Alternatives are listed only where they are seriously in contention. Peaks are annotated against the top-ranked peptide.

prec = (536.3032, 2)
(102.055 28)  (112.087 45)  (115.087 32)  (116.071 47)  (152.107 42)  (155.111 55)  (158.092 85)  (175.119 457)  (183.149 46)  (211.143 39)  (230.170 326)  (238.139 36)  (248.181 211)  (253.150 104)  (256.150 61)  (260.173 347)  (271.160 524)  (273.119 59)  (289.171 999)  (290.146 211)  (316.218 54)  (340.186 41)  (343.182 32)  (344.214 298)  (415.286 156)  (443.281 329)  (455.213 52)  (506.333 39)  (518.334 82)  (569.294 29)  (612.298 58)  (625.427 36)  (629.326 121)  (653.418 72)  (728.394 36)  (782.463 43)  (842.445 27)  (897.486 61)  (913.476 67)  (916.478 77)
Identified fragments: y1 (175.119), y2 (290.146), y5 (629.326), y6 (728.394), b1 (344.214), b2 (443.281), b4 (653.418), b5 (782.463), b6 (897.486), y1-NH3 (158.092), y2-NH3 (273.119), y5-NH3 (612.298), a1 (316.218), a2 (415.286), a4 (625.427), PLE internal (340.186), PLED internal (455.213), Imm-E (102.055), Imm-R-NH3 (112.087), tag ion (230.170)
Likeliest peptide: [TMT6plex]-NVPLEDR (prob. 98%)
Chemical formula: C43[13C]4H79N12[15N]O15
Theoretical neutral mass: 1070.5923 Da
Explained intensity: 47%
Protein: Heterogeneous nuclear ribonucleoprotein U (HNRNPU, Q00839)
Residues: 478-484
Precursor neutral mass: 1070.592 Da
Termini: one end was not made by the enzyme
Order not fixed by the main ion series: P3-L4

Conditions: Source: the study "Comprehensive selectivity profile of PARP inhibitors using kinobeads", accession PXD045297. The sample analysed here came from Homo sapiens. The sample: material: lysate mix of HEK293, K-562, HepG2 cells and placenta; method: kinobeads pull-down, TMT labelled. Proteins were subjected to digestion with trypsin.